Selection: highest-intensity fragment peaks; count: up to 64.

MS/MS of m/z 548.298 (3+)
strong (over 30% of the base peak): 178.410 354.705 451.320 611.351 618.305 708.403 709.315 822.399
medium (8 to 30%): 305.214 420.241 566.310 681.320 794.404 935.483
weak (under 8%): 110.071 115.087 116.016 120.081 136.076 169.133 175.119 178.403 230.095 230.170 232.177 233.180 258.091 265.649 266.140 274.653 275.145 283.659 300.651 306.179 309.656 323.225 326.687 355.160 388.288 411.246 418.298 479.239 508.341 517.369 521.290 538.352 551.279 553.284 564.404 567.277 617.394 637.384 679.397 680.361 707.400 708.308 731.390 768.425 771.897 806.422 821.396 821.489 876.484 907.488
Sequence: [TMTpro]-DEC[Carbamidomethyl]LLPC[Carbamidomethyl]K[TMTpro] (confidence 99%)
Modifications: a TMTpro tag on the N-terminus, carbamidomethylation on C3, carbamidomethylation on C7 and a TMTpro tag on K8
Share of listed intensity explained: 71%
Backbone bonds with an ion: 6 of 7
From protein: Nuclear protein localization protein 4 homolog (NPLOC4, Q8TAT6)
Organism: Homo sapiens
Residues the ladder does not order: E2-C3
Peak annotations: 230.10 int. PC[Carbamidomethyl]-CO, 258.09 int. PC[Carbamidomethyl], 305.21 cleaved tag, 306.18 y_2++, 354.71 y_3++, 411.25 y_4++, 420.24 b_1, 451.32 y_1, 521.29 a_2, 611.35 y_2, 681.32 a_3, 708.40 y_3, 709.32 b_3, 794.40 a_4, 821.49 y_4, 822.40 b_4, 907.49 a_5, 935.48 b_5
Probably co-isolated: [TMTpro]-M[Oxidation]DIPVMEGK[TMTpro] [z=3] - 508.34 y_2, 567.28 b_2, 637.38 y_3, 680.36 b_3, 768.43 y_4, 876.48 b_5

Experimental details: Sample origin: Homo sapiens. Sample details: strain: HCT116; material: cell lysate; extract: soluble fraction after 48-58 °C heat gradient; multiplexed treatments: water control, O-acetyl-ADP-ribose, ADP-ribose, nicotinamide, NAD, AMP (1 mM each). Proteins were proteolysed with trypsin. The fragmentation method was HCD, and the measurements were made on Orbitrap Fusion Lumos.